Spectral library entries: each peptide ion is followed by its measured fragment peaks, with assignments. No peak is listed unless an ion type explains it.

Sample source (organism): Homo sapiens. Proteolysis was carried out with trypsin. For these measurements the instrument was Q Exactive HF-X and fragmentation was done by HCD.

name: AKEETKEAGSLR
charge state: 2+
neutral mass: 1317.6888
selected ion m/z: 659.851
158.092 0.28 [y1-NH3]
175.119 0.99 [y1]
200.140 0.33 [b2]
230.150 0.19 [int. TK]
288.203 1.00 [y2]
503.294 0.23 [y5]
551.275 0.20 [y10-H2O++]
560.284 0.27 [y10++]
624.330 0.42 [y11++]
632.334 0.24 [y6]
760.427 0.20 [y7]
861.468 0.32 [y8]
990.521 0.27 [y9]
1119.555 0.39 [y10]
$$$$
Probability correct: 99%